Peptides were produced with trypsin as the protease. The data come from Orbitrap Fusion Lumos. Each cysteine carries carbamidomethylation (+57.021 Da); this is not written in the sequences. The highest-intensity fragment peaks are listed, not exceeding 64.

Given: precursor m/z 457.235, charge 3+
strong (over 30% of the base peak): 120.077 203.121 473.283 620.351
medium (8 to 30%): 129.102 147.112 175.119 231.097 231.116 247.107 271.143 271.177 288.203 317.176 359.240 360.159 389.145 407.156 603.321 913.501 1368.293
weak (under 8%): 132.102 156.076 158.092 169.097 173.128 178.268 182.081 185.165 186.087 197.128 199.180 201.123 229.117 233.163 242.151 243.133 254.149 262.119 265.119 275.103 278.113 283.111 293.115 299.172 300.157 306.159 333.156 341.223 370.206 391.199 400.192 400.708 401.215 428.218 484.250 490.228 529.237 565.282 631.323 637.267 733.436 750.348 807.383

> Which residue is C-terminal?
R (arginine).

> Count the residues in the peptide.
11 residues in total.

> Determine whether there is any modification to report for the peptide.
No, there is none to report.

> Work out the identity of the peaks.
* 175.119 = y1 +R
* 288.203 = y2 +I
* 359.240 = y3 +A
* 473.283 = y4 +N
* 620.351 = y5 +F
* 733.436 = y6 +I
* 231.116 = b2 +MV
* 360.159 = b3 +E
* 637.267 = b5 +YN
* 750.348 = b6 +I
* 158.092 = y1-NH3
* 271.177 = y2-NH3
* 603.321 = y5-NH3
* 203.121 = a2
* 186.087 = int NA
* 201.123 = int VE-CO
* 229.117 = int VE
* 262.119 = int FN
* 265.119 = int EY-CO
* 275.103 = int EY-H2O
* 278.113 = int YN
* 293.115 = int EY
* 299.172 = int NAI
* 333.156 = int FNA
* 389.145 = int EYN-H2O
* 391.199 = int YNI
* 407.156 = int EYN

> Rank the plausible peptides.
MVEYNIFNAIR - 99%

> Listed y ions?
y1, y2, y3, y4, y5 and y6.